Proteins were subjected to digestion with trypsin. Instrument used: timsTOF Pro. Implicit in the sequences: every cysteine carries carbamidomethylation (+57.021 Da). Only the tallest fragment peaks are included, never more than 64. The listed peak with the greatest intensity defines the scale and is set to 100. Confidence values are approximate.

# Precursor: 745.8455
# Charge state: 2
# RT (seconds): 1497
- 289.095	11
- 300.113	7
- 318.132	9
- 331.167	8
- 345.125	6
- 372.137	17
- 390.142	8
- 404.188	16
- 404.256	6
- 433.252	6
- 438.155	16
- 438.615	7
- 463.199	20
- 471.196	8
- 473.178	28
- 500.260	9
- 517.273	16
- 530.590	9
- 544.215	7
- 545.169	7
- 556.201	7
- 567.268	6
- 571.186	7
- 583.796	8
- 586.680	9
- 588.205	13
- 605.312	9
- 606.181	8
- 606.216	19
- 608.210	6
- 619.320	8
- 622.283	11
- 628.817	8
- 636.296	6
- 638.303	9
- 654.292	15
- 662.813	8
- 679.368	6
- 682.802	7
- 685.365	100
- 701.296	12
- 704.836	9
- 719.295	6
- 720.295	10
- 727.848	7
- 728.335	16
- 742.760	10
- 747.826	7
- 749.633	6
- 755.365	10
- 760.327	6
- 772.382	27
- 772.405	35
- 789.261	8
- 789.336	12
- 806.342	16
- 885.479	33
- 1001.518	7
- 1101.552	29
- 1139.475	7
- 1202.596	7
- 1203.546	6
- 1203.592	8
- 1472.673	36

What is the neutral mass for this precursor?
(m/z − 1.00728) × 2 = 1489.676 Da.

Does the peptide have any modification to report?
No, nothing to report.

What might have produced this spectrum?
{"CGATTDLSPAINDR": 0.99}

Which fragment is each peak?
404.188	y3
517.273	y4
685.365	y6
772.405	y7
885.479	y8
1101.552	y10
1202.596	y11
289.095	b3
390.142	b4
606.216	b6
719.295	b7
806.342	b8
755.365	y7-17
628.817	y12-17^2
372.137	b4-18
473.178	b5-18
588.205	b6-18
701.296	b7-18
318.132	internal TTD
1203.592	y11+i

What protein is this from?
Xanthine dehydrogenase large subunit (CCNA_02701, A0A0H3CAI4), residues 311 to 324.